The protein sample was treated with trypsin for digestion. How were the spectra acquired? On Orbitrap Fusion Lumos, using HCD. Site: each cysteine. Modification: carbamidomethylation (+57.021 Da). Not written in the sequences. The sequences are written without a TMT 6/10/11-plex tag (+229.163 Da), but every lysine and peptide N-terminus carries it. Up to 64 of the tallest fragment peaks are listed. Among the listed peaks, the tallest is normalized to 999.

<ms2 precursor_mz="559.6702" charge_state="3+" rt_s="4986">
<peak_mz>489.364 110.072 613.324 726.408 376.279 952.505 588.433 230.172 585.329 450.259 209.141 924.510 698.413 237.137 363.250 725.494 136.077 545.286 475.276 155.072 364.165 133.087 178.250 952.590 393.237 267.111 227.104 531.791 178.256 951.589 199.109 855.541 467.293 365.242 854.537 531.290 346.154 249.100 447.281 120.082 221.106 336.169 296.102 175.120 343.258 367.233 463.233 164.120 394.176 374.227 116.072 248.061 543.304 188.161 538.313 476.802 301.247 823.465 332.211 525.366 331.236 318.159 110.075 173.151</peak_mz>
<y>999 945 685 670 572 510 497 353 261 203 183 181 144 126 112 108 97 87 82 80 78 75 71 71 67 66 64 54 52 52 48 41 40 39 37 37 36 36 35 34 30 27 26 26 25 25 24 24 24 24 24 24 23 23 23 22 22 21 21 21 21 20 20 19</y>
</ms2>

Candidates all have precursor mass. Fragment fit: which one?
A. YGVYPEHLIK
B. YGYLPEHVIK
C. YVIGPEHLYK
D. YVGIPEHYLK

B, sequence YGYLPEHVIK. Matched fragment ions of the b and y series: 4 for A, 14 for B, 2 for C and 3 for D.

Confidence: near certain, 99%
Peak assignments: 376.279 is y1, 489.364 is y2, 588.433 is y3, 725.494 is y4, 363.250 is y4++, 854.537 is y5, 951.589 is y6, 393.237 is b1, 450.259 is b2, 613.324 is b3, 726.408 is b4, 823.465 is b5, 952.505 is b6, 545.286 is b7++, 467.293 is y6-H2O++, 365.242 is a1, 585.329 is a3, 698.413 is a4, 924.510 is a6, 199.109 is int(PE-CO), 209.141 is int(HV-CO), 227.104 is int(PE), 237.137 is int(HV), 249.100 is int(EH-H2O), 267.111 is int(EH), 346.154 is int(PEH-H2O), 364.165 is int(PEH), 463.233 is int(PEHV), 110.072 is immonium H, 136.077 is immonium Y, 230.172 is cleaved tag